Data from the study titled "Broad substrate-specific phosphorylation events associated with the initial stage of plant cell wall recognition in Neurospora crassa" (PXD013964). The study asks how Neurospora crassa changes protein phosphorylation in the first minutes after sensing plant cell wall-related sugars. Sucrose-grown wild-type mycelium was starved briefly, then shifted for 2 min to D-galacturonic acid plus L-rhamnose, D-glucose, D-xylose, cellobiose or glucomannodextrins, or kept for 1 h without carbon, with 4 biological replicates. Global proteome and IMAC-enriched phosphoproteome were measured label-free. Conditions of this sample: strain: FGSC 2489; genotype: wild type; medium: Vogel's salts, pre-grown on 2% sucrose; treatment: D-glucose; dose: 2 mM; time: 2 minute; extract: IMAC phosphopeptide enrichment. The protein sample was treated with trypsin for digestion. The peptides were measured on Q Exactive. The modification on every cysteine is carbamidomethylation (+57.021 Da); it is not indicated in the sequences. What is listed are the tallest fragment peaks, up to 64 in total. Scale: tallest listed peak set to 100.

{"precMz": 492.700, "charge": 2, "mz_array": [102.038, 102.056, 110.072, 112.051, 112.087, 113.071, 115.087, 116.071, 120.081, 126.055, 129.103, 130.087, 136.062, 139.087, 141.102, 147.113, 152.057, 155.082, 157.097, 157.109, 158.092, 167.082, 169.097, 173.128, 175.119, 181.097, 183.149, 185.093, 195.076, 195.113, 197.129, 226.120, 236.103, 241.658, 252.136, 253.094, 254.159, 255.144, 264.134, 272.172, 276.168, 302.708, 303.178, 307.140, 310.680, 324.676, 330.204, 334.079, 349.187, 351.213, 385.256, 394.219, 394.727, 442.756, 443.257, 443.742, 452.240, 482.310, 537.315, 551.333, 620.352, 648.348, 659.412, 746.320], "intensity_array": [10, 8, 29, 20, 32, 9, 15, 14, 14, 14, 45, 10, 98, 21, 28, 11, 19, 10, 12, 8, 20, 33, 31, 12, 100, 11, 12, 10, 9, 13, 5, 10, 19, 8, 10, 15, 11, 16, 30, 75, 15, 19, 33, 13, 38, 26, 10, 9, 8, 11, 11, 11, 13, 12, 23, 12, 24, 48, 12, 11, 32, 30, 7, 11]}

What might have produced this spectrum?
APS[Phospho]S[Phospho]PIPR, 0.99

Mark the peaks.
* 112.087 = imm. R-NH3
* 141.102 = a2
* 157.109 = y1-H2O
* 158.092 = y1-NH3
* 169.097 = b2
* 175.119 = y1
* 241.658 = y4^2
* 254.159 = y2-H2O
* 255.144 = y2-NH3
* 272.172 = y2
* 276.168 = y5-H3PO4^2
* 385.256 = y3
* 482.310 = y4
* 551.333 = y5-H3PO4

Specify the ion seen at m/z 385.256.
The ion observed at m/z 385.256 is y3. It represents the last 3 residues (IPR), charge 1+.

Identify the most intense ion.
What appears at m/z 175.119 is y1, namely the last residue (R), charge 1+.

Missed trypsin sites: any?
Missed cleavages: none.

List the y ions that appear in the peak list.
y1, y2, y3 and y4.